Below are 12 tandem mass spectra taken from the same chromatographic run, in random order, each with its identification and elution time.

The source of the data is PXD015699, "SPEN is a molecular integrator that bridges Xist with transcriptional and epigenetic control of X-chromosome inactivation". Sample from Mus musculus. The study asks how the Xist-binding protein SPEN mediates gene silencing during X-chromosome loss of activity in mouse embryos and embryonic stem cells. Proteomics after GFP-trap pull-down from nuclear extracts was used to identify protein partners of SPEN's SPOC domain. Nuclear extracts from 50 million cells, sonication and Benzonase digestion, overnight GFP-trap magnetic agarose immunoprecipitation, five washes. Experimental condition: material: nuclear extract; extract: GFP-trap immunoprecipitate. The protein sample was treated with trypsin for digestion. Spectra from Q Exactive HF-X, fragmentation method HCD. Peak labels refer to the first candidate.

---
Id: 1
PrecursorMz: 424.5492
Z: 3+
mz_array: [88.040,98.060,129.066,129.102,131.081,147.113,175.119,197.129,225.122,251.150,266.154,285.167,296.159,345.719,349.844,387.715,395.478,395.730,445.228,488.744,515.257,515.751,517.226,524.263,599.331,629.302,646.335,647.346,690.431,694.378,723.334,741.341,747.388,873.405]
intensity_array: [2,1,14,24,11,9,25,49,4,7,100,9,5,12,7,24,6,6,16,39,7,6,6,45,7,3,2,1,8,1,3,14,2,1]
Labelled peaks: y1 = 175.119, y4^2 = 266.154, y6^2 = 387.715, y7^2 = 445.228, y8^2 = 488.744, y9^2 = 524.263, y9^3 = 349.844, b2 = 225.122, b3 = 296.159, b7 = 741.341, y5-NH3 = 629.302, y9-H2O^2 = 515.257, y9-NH3^2 = 515.751, b7-H2O = 723.334, a2 = 197.129, imm D = 88.040
Best hit: (pyro)-QIASDKDARER
Posterior probability: 99%
RT: 21.4 min

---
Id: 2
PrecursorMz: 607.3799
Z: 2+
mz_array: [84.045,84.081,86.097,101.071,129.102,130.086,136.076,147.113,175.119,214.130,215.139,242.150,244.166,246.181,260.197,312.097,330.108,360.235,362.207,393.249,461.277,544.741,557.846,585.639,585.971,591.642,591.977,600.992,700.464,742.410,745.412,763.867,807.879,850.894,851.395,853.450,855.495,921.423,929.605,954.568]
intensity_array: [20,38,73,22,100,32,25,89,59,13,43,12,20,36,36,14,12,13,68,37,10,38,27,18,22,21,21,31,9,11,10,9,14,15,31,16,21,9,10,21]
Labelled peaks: y1 = 147.113, y2 = 260.197, y6 = 700.464, y8 = 929.605, y10^2 = 557.846, b7 = 742.410, b8 = 855.495, b9 = 954.568, y1-NH3 = 130.086, a2 = 129.102, imm E-H2O = 84.045, imm K-NH3 = 84.081, imm L/I = 86.097, imm Q = 101.071
Best hit: VGQTKEVLVIK
Posterior probability: 99%
RT: 32.3 min

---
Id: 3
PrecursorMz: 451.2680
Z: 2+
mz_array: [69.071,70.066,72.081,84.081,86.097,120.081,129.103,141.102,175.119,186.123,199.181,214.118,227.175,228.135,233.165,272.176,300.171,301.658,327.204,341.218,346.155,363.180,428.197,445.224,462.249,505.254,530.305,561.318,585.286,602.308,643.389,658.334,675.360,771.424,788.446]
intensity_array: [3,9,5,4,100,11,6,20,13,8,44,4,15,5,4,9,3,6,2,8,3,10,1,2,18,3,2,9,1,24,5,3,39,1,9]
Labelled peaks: y1 = 175.119, y3 = 363.180, y4 = 462.249, y5 = 561.318, y6 = 675.360, y7 = 788.446, b2 = 227.175, b3 = 341.218, y3-NH3 = 346.155, y4-NH3 = 445.224, y6-NH3 = 658.334, y7-NH3 = 771.424, a2 = 199.181, int(NV-CO) = 186.123, int(NV) = 214.118, int(LN) = 228.135, int(LNV) = 327.204, imm V = 72.081, imm L/I = 86.097
Best hit: ILNVVGMR
Posterior probability: 99%
RT: 48.2 min

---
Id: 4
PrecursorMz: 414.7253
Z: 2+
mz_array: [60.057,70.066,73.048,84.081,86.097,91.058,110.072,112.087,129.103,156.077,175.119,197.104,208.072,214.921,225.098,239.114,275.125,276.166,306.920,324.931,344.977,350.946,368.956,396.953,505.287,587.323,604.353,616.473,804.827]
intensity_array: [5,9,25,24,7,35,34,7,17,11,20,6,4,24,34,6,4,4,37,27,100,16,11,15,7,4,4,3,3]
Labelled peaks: y1 = 175.119, y4 = 505.287, y5 = 604.353, b2 = 225.098, y5-NH3 = 587.323, a2 = 197.104, imm H = 110.072, imm R-NH3 = 112.087
Best hit: SHVSSRR
Posterior probability: 95%
RT: 14.9 min

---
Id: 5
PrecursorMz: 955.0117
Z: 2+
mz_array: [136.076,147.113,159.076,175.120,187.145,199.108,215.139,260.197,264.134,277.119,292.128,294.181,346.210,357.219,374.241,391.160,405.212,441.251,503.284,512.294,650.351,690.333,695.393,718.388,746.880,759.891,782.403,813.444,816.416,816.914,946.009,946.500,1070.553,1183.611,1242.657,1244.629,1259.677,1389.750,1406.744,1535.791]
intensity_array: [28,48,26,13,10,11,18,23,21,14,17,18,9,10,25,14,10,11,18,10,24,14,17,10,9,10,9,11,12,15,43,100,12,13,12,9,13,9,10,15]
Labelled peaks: y1 = 147.113, y2 = 260.197, y3 = 374.241, y4 = 503.284, y5 = 650.351, y11^2 = 695.393, b2 = 292.128, b3 = 405.212, b10 = 1259.677, b11 = 1406.744, b12 = 1535.791, b10-NH3 = 1242.657, b12-NH3^2 = 759.891, b13-H2O^2 = 816.416, a2 = 264.134, parent-H2O^2 = 946.009, parent-NH3^2 = 946.500, int(TI-CO) = 187.145, int(TI) = 215.139, int(FE) = 277.119, int(FEN) = 391.160, imm Y = 136.076, b13-H2O^2 M+1 = 816.914
Best hit: QYLDQIRQTIFENLK
Posterior probability: 99%
RT: 80.8 min

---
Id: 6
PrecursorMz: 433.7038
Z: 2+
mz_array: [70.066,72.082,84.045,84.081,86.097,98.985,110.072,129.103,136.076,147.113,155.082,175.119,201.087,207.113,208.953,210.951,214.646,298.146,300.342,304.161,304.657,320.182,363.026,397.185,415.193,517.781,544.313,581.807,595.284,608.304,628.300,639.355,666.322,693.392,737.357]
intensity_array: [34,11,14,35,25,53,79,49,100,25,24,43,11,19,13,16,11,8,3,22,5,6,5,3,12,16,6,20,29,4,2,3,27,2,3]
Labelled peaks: y1 = 175.119, y2 = 304.161, y4 = 595.284, y4^2 = 298.146, y5 = 666.322, y6 = 737.357, b2 = 201.087, y3-NH3 = 415.193, imm E-H2O = 84.045, imm Y = 136.076
Best hit: EAAYQER
Posterior probability: 99%
RT: 18.9 min

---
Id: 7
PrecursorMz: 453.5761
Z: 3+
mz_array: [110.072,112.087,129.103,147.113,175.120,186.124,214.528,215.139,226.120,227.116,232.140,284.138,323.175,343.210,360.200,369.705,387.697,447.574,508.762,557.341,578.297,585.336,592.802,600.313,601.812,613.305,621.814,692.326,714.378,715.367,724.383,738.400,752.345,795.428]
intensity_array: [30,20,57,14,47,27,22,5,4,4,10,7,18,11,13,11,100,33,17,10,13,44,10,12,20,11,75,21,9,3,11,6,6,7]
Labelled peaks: y1 = 175.120, y2 = 232.140, y3 = 360.200, y5^2 = 323.175, y6^2 = 387.697, y8^2 = 508.762, b3 = 343.210, b5 = 585.336, b6 = 714.378, b10^2 = 592.802, y9-NH3^2 = 578.297, y10-NH3^2 = 621.814, a5 = 557.341, parent-H2O^3 = 447.574, imm R-NH3 = 112.087
Best hit: VSRIEEREQGR
Posterior probability: 99%
RT: 17.7 min

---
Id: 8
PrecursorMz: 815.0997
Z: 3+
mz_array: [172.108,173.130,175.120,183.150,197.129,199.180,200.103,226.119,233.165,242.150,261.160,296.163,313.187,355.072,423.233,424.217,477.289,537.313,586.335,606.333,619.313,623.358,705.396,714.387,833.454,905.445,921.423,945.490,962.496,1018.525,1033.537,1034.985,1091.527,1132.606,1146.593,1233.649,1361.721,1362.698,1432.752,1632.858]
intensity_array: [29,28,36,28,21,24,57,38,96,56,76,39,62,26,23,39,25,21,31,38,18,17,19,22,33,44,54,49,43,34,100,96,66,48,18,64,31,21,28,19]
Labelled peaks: y4 = 477.289, y5 = 606.333, y6 = 705.396, y7 = 833.454, y8 = 962.496, y9 = 1033.537, y10 = 1132.606, y11 = 1233.649, y12 = 1361.721, y13 = 1432.752, y17^2 = 945.490, b2 = 200.103, b3 = 313.187, b3-NH3 = 296.163, b4-H2O = 423.233, b4-NH3 = 424.217, b5-NH3 = 537.313, b6-H2O = 623.358, a2 = 172.108, int(LQ) = 242.150
Best hit: QALQLSIEQAQTVAEQVEMKAK
Posterior probability: 99%
RT: 75.9 min

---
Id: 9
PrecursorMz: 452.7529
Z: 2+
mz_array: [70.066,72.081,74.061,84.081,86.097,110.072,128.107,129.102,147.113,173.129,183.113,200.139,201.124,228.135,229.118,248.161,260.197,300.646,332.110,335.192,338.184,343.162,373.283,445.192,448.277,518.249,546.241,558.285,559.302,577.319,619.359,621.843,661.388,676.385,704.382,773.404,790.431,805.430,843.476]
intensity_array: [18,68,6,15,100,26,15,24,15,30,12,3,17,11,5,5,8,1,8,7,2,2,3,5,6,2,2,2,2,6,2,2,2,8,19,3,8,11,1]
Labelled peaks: y1 = 147.113, y2 = 260.197, y3 = 373.283, y6 = 704.382, y7 = 805.430, b2 = 201.124, y1-H2O = 129.102, b2-H2O = 183.113, a2 = 173.129, int(DI) = 229.118, int(SED) = 332.110, int(SEDI) = 445.192, imm V = 72.081, imm T = 74.061, imm K-NH3 = 84.081, imm L/I = 86.097
Best hit: VTSEDILK
Posterior probability: 99%
Likely co-fragmented peptide: INVELSTK/2 at m/z 452.26, with b2 = 228.135, y2 = 248.161, y3 = 335.192, y4 = 448.277, y5 = 577.319, y6 = 676.385, y7 = 790.431
RT: 36.5 min

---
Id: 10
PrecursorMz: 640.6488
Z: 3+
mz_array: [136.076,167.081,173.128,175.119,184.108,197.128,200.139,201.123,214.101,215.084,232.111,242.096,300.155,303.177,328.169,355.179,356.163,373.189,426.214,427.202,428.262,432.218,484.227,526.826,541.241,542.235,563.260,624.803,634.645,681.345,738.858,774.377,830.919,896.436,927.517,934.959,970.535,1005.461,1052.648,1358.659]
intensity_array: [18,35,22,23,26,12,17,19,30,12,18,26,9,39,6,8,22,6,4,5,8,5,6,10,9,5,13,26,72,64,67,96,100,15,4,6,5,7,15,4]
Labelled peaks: y1 = 175.119, y2 = 303.177, y3 = 432.218, y4 = 563.260, y8 = 1005.461, y10^2 = 624.803, y11^2 = 681.345, y12^2 = 738.858, y13^2 = 774.377, y14^2 = 830.919, y15^2 = 896.436, b3 = 373.189, b2-H2O = 242.096, b3-H2O = 355.179, b3-NH3 = 356.163, b4-H2O = 426.214, b4-NH3 = 427.202, b5-H2O = 541.241, a2 = 232.111, parent-H2O^3 = 634.645, int(IS-CO) = 173.128, int(IS) = 201.123, int(LAD) = 300.155
Best hit: QMLADISRLEAEMEQR
Posterior probability: 99%
RT: 73.4 min

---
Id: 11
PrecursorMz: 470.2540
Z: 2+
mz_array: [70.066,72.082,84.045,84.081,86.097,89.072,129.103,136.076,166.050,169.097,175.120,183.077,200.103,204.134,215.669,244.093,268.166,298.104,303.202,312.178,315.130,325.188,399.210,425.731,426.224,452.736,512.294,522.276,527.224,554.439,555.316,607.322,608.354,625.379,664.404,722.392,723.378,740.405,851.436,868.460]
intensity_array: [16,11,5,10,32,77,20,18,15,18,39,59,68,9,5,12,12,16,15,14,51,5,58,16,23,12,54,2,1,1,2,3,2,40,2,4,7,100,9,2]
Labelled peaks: y1 = 175.120, y2 = 312.178, y3 = 399.210, y4 = 512.294, y5 = 625.379, y6 = 740.405, y7 = 868.460, b2 = 200.103, b3 = 315.130, y5-NH3 = 608.354, y6-H2O = 722.392, y6-NH3 = 723.378, y7-NH3 = 851.436, y7-H2O^2 = 425.731, y7-NH3^2 = 426.224, b2-NH3 = 183.077, b3-NH3 = 298.104, int(QD) = 244.093, imm Q-NH3 = 84.045, imm L/I = 86.097
Best hit: AQDLLSHR
Posterior probability: 99%
RT: 24.2 min

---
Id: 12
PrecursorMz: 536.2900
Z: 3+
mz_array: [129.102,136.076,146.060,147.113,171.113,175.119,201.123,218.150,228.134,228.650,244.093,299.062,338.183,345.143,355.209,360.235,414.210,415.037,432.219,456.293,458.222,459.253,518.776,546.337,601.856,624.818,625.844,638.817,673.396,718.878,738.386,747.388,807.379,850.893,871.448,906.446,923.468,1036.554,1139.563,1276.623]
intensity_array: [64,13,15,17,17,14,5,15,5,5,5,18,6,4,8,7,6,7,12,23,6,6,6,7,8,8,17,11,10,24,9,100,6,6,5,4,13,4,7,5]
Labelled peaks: y1 = 147.113, y2 = 218.150, y3 = 355.209, y8 = 923.468, y9 = 1036.554, y9^2 = 518.776, y11^2 = 625.844, y13^2 = 718.878, y14^2 = 747.388, b2 = 171.113, b3 = 228.134, b5 = 458.222, y1-H2O = 129.102, y2-NH3 = 201.123, y3-NH3 = 338.183, y8-NH3 = 906.446, y14-H2O^2 = 738.386, int(GGE) = 244.093, int(GGET) = 345.143
Best hit: IGGETLLPRGEEHAK
Posterior probability: 99%
RT: 30.2 min